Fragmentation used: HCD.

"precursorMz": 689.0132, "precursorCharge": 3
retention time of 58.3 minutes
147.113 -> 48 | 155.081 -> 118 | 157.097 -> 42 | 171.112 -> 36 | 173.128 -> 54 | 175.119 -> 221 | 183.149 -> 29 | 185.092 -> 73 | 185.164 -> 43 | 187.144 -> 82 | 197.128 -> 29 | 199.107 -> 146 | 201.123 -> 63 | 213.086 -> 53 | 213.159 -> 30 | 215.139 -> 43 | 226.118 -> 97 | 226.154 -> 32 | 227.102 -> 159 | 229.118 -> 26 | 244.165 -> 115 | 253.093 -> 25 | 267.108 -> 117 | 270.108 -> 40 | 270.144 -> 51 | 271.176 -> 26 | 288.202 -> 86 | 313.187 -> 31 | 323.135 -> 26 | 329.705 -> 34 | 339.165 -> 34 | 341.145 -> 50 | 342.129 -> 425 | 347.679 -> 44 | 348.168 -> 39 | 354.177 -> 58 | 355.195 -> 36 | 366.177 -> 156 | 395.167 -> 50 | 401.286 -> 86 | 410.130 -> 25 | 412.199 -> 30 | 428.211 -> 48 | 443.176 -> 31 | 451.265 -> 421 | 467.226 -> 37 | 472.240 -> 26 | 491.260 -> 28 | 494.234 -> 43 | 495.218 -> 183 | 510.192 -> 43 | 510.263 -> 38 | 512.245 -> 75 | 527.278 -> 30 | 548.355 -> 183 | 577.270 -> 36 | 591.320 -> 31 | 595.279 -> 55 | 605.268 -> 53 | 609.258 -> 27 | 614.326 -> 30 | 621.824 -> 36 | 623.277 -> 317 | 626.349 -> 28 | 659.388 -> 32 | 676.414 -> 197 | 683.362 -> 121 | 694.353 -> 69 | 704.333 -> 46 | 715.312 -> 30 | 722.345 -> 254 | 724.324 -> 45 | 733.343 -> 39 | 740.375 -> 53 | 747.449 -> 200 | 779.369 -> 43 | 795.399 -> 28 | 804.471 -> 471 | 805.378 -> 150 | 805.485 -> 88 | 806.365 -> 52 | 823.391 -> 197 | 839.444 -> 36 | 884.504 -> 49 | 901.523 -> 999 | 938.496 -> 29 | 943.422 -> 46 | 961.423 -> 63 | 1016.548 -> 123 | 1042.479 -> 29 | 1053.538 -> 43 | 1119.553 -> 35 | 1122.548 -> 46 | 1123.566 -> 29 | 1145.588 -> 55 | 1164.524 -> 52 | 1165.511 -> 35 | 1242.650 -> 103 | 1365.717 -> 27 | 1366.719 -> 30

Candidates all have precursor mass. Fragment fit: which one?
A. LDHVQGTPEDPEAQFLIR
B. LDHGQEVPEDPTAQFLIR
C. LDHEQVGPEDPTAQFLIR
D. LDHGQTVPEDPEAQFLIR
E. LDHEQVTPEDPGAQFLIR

Select E (LDHEQVTPEDPGAQFLIR).

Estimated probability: 0.99
Ions assigned: PG internal at 155.081 | TP-CO internal at 171.112 | y1 at 175.119 | DP-CO internal at 185.092 | TP internal at 199.107 | a2 at 201.123 | DP internal at 213.086 | PGA internal at 226.118 | PE internal at 227.102 | b2 at 229.118 | DH internal at 253.093 | HE internal at 267.108 | DPG internal at 270.108 | y2-NH3 at 271.176 | y2 at 288.202 | DPGA internal at 341.145 | PED internal at 342.129 | b3-H2O at 348.168 | PGAQ internal at 354.177 | b3 at 366.177 | HEQ internal at 395.167 | y3 at 401.286 | b7^2 at 412.199 | TPED internal at 443.176 | y8^2 at 451.265 | a4 at 467.226 | HEQV internal at 494.234 | b4 at 495.218 | DHEQ internal at 510.192 | y4 at 548.355 | a5 at 595.279 | b5-H2O at 605.268 | PGAQFL internal at 614.326 | y11^2 at 621.824 | b5 at 623.277 | y5-NH3 at 659.388 | y5 at 676.414 | a6 at 694.353 | b6-H2O at 704.333 | b6 at 722.345 | y6 at 747.449 | a7 at 795.399 | y7 at 804.471 | b7-H2O at 805.378 | b7-NH3 at 806.365 | b7 at 823.391 | y8-NH3 at 884.504 | y8 at 901.523 | y9 at 1016.548 | y10 at 1145.588 | b10 at 1164.524 | y11 at 1242.650